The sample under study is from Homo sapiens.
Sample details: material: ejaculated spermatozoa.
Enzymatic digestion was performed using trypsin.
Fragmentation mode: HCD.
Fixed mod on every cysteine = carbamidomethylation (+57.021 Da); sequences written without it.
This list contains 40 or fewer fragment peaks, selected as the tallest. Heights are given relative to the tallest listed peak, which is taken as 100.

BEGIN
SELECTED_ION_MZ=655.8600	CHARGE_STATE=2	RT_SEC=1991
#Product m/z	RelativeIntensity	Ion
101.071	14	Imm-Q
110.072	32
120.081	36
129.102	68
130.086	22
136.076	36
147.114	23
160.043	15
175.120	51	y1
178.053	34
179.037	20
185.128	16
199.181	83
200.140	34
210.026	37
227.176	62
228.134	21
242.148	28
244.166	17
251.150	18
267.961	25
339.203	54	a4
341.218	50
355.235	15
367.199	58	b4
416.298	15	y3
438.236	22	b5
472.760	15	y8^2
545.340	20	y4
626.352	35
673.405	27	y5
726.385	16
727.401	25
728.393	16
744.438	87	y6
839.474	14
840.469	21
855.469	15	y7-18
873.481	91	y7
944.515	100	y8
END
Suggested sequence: [-17.0265]-QAALAEAQEKLR, probability 0.99
Modified residues: cyclisation to pyroglutamate on the N-terminus | Formula: C56H95N17O19 | Error: +4.9 ppm | Share of listed intensity explained: 41% | Cleavages seen: 7 of 11 | From protein: Dynein axonemal heavy chain 2 (DNAH2, Q9P225) | Protein's organism: Homo sapiens | Precursor neutral mass: 1309.705 Da